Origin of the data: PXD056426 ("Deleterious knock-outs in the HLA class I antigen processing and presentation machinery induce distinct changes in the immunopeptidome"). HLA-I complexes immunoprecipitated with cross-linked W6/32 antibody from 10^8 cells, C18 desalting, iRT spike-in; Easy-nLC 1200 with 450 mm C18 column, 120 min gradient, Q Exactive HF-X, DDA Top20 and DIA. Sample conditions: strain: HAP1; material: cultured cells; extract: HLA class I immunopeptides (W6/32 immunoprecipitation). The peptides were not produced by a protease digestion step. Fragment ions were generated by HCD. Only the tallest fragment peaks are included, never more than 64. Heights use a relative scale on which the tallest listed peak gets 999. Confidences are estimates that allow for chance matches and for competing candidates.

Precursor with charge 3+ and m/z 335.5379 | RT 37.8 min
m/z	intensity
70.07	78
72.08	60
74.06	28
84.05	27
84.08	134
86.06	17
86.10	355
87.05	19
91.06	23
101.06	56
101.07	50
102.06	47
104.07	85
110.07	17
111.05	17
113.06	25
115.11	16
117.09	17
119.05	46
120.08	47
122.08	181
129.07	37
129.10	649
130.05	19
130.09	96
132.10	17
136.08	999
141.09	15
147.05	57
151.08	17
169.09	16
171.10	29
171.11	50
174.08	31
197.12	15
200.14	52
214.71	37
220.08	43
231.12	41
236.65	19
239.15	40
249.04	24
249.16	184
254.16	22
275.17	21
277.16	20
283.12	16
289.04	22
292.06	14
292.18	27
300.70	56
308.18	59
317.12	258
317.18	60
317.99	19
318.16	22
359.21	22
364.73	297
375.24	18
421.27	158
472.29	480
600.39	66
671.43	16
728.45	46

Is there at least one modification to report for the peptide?
Nope.

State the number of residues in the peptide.
Length: 9 residues.

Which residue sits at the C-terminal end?
L/I = leucine or isoleucine.

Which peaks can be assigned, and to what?
132.10 = y1; 375.24 = y3; 472.29 = y4; 236.65 = y4 2+; 600.39 = y5; 300.70 = y5 2+; 671.43 = y6; 728.45 = y7; 364.73 = y7 2+; 421.27 = y8 2+; 277.16 = b2; 292.18 = y5-NH3 2+; 249.16 = a2; 101.07 = GA-CO internal; 129.07 = GA internal; 171.11 = LG internal; 200.14 = AK internal; 254.16 = PR internal; 70.07 = imm(P); 84.08 = imm(K-NH3); 86.10 = imm(L/I); 136.08 = imm(Y)

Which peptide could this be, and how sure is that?
YLGAKPRSL
P(correct): 99%

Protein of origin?
RNA-binding protein 38 (RBM38, Q9H0Z9), residues 110 to 118.

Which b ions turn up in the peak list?
b2.